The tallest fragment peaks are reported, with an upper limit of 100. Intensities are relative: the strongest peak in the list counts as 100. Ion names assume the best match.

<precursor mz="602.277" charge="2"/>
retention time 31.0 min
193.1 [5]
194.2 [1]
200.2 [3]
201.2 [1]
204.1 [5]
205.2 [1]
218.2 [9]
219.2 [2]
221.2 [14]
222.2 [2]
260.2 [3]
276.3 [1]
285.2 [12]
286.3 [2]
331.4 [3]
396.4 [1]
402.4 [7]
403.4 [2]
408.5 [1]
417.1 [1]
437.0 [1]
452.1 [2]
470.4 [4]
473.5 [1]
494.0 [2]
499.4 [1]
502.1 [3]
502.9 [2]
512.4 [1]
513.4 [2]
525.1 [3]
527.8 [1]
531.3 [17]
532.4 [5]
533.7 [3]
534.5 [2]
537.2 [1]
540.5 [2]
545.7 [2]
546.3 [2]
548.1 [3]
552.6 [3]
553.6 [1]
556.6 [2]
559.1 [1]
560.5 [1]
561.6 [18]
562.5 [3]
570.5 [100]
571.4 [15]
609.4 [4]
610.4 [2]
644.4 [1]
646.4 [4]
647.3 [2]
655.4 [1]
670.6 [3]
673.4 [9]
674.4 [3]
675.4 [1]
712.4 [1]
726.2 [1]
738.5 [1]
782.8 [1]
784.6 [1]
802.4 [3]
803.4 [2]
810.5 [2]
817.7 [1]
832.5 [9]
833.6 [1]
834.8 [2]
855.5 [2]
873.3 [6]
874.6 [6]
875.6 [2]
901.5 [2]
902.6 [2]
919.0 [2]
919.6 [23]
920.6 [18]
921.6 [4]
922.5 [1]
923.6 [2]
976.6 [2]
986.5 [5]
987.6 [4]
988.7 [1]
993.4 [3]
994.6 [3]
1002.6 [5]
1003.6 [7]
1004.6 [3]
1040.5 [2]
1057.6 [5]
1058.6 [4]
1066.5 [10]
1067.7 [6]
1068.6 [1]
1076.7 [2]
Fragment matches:
919.6,y8+
531.3,y5+
285.2,b2+
1066.5,y9+
673.4,b5+
832.5,y7+
218.2,y2+
402.4,y4+
873.3,b7+
1067.7,y9+ iso1
986.5,b8+
1057.6,b9+
532.4,y5+ iso1
646.4,y6+
1058.6,b9+ iso1
987.6,b8+ iso1
802.4,b6+
674.4,b5+ iso1
200.2,y2-H2O+
331.4,y3+
901.5,y8-H2O+
513.4,y5-H2O+
647.3,y6+ iso1
902.6,y8-H2O+ iso1
403.4,y4+ iso1
833.6,y7+ iso1
Interpretation: HM[Oxidation]SWDEALAK (99%)
Modifications: oxidation on M2; Chemical formula: C52H78N14O17S; Matched intensity: 34%; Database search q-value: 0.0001; Neutral mass: 1202.539 Da

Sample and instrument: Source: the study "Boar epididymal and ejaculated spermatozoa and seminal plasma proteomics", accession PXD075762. Organism: Sus scrofa domesticus. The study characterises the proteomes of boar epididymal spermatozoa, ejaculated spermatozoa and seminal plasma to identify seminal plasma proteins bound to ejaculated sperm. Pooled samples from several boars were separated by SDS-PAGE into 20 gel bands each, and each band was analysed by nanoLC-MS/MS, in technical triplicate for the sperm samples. Experimental condition: strain: Pietrain; material: epididymal spermatozoa; health: mature fertile; fraction: gel band 14; extract: SDS extraction, SDS-PAGE in-gel tryptic digest. The proteins underwent trypsin digestion. Tandem mass spectra were obtained on LTQ Orbitrap Velos by means of CID fragmentation. Fragments were measured at unit resolution, so match them within 0.5 m/z.